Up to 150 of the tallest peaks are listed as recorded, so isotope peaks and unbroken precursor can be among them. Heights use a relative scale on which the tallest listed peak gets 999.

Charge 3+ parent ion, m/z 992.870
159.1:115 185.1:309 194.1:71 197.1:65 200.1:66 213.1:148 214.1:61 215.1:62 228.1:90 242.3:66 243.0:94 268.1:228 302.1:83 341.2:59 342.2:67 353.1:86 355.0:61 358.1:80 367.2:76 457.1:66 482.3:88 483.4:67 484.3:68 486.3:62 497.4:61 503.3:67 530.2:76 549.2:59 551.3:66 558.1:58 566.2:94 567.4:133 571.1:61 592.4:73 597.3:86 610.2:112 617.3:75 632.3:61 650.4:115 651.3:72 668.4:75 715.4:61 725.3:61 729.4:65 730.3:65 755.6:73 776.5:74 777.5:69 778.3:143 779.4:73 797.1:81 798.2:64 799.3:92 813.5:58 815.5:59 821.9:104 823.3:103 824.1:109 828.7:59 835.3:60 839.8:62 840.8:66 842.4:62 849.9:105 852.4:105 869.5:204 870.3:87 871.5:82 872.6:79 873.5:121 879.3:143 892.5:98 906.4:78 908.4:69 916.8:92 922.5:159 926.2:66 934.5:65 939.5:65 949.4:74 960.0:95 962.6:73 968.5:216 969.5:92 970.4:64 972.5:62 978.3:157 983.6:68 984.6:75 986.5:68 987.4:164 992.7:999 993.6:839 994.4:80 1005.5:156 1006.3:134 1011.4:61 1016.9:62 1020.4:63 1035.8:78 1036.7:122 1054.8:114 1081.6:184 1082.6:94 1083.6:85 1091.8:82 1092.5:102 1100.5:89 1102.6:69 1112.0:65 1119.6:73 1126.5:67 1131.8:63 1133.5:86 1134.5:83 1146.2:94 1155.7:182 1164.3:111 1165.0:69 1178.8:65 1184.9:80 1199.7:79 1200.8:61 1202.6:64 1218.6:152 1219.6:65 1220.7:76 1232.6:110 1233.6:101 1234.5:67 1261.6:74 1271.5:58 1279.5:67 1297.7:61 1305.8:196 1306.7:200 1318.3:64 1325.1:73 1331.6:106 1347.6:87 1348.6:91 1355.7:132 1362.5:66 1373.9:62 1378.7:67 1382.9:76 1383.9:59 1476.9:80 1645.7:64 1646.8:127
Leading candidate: VLEDGK(+8.01)QQVQVVGLQEHLVNSADDVIK(+8.01)
Confidence: 0.99
Modified residues: a heavy SILAC label on K6 and a heavy SILAC label on K27
Formula: C116[13C]12H214N32[15N]4O44
Theoretical neutral mass: 2975.5899 Da
Explained intensity: 32%
Source protein: Kinesin-like protein KIF2C (KIF2C, Q99661)
Protein positions: 421-447
Protein's organism: Homo sapiens
Residues the ladder does not order: G13-Q15, N20-S21, I26-K27
What each peak is: 185.1 [a2], 213.1 [b2], 268.1 [y2], 342.2 [b3], 367.2 [y3], 457.1 [b4], 482.3 [y4], 503.3 [b9^2], 567.4 [b10^2], 597.3 [y5], 632.3 [b6-18], 650.4 [b6], 668.4 [y6], 778.3 [b7], 779.4 [b7 iso1], 815.5 [b15^2], 821.9 [y22^3], 823.3 [y15^2], 869.5 [y8], 870.3 [y8 iso1], 906.4 [b8], 922.5 [y17^2], 960.0 [y26^3], 968.5 [y9], 969.5 [y9 iso1], 986.5 [y18^2], 1005.5 [b9], 1054.8 [b19^2], 1081.6 [y10], 1082.6 [y10 iso1], 1133.5 [b10], 1146.2 [b21-18^2], 1164.3 [y21^2], 1218.6 [y11], 1219.6 [y11 iso1], 1232.6 [b11], 1233.6 [b11 iso1], 1305.8 [b24^2], 1318.3 [y24^2], 1331.6 [b12], 1347.6 [y12], 1348.6 [y12 iso1], 1382.9 [y25^2]

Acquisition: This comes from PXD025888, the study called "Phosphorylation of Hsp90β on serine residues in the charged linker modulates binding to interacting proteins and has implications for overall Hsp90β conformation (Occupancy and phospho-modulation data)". The specimen is from Homo sapiens. Mass spectrometer: Orbitrap Fusion. Low-resolution MS/MS; allow 0.5 m/z on fragment masses.